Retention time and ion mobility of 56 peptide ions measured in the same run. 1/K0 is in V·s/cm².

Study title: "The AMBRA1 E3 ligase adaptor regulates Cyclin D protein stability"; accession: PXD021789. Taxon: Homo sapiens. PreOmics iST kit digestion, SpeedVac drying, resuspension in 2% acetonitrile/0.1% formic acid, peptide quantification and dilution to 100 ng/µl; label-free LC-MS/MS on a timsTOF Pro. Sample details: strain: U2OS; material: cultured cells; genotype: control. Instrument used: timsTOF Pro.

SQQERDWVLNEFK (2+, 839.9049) RT 20.2 min; 1/K0 = 1.081
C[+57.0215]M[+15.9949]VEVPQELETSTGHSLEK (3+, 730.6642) RT 17.9 min; 1/K0 = 1.000
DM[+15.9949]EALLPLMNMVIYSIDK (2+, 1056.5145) RT 44.3 min; 1/K0 = 1.215
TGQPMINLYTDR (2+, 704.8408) RT 18.7 min; 1/K0 = 0.990
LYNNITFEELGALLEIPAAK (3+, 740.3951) RT 39.7 min; 1/K0 = 1.023
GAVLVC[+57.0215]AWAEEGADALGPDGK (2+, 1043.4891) RT 26.7 min; 1/K0 = 1.196
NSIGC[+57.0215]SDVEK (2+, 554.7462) RT 4.5 min; 1/K0 = 0.895
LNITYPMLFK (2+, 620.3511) RT 27.7 min; 1/K0 = 0.930
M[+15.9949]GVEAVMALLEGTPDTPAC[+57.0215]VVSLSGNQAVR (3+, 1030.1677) RT 35.8 min; 1/K0 = 1.094
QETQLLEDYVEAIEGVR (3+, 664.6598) RT 33.6 min; 1/K0 = 0.915
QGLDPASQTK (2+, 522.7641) RT 4.6 min; 1/K0 = 0.856
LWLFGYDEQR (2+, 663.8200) RT 26.3 min; 1/K0 = 0.984
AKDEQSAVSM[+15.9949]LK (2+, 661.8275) RT 6.5 min; 1/K0 = 0.979
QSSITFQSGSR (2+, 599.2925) RT 8.8 min; 1/K0 = 0.883
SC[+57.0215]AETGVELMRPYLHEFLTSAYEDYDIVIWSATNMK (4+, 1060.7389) RT 43.4 min; 1/K0 = 1.047
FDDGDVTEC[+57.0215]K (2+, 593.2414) RT 7.9 min; 1/K0 = 0.902
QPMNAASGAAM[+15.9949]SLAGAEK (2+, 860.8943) RT 15.0 min; 1/K0 = 1.074
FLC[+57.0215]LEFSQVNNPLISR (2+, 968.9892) RT 30.7 min; 1/K0 = 1.156
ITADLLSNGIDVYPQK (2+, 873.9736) RT 24.9 min; 1/K0 = 1.126
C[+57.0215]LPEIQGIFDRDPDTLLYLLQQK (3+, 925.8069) RT 37.9 min; 1/K0 = 1.031
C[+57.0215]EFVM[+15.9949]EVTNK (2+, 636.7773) RT 12.8 min; 1/K0 = 0.918
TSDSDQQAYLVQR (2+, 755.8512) RT 10.7 min; 1/K0 = 1.007
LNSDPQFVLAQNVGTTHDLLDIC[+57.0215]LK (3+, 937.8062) RT 31.2 min; 1/K0 = 1.043
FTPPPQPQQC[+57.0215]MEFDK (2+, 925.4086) RT 18.1 min; 1/K0 = 1.116
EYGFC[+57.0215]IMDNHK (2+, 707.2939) RT 16.8 min; 1/K0 = 1.002
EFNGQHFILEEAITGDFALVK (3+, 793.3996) RT 33.5 min; 1/K0 = 1.057
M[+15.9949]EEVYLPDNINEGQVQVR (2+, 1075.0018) RT 21.4 min; 1/K0 = 1.216
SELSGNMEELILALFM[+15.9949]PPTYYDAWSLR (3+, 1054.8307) RT 47.0 min; 1/K0 = 1.110
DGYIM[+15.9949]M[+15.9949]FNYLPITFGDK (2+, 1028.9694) RT 32.0 min; 1/K0 = 1.193
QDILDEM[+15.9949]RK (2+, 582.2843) RT 6.8 min; 1/K0 = 0.903
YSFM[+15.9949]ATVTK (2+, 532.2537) RT 12.8 min; 1/K0 = 0.854
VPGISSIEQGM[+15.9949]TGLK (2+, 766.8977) RT 18.7 min; 1/K0 = 1.040
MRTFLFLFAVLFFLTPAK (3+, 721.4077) RT 37.4 min; 1/K0 = 0.901
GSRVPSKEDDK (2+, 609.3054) RT 1.7 min; 1/K0 = 0.896
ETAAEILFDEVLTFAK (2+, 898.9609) RT 44.3 min; 1/K0 = 1.138
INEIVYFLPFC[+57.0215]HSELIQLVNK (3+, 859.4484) RT 36.5 min; 1/K0 = 0.967
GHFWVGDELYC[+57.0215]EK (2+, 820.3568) RT 20.1 min; 1/K0 = 1.068
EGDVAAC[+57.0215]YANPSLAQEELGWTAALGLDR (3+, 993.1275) RT 34.3 min; 1/K0 = 1.067
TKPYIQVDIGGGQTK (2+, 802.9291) RT 15.4 min; 1/K0 = 1.071
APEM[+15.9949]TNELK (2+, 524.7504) RT 2.6 min; 1/K0 = 0.857
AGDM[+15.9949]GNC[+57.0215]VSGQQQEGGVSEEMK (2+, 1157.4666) RT 9.7 min; 1/K0 = 1.199
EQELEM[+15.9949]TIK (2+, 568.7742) RT 27.2 min; 1/K0 = 0.881
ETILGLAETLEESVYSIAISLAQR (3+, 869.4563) RT 47.2 min; 1/K0 = 1.104
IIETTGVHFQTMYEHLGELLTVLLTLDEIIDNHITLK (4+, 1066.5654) RT 47.0 min; 1/K0 = 1.235
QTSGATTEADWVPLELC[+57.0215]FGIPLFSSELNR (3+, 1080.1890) RT 42.0 min; 1/K0 = 1.100
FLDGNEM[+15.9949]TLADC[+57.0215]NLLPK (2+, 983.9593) RT 24.3 min; 1/K0 = 1.162
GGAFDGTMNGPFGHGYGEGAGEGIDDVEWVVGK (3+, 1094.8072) RT 29.3 min; 1/K0 = 1.075
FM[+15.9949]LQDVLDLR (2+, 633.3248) RT 29.1 min; 1/K0 = 0.960
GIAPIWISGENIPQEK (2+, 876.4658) RT 25.0 min; 1/K0 = 1.121
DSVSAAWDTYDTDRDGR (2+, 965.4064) RT 16.3 min; 1/K0 = 1.178
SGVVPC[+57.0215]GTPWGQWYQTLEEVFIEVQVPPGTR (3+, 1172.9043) RT 46.9 min; 1/K0 = 1.213
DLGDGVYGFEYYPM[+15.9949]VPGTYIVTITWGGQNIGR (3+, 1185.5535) RT 39.0 min; 1/K0 = 1.112
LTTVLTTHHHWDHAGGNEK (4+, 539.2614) RT 9.4 min; 1/K0 = 0.875
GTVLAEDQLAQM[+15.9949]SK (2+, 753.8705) RT 13.8 min; 1/K0 = 1.032
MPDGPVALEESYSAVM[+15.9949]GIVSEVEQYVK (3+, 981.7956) RT 46.9 min; 1/K0 = 1.158
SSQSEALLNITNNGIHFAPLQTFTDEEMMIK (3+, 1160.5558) RT 35.7 min; 1/K0 = 1.148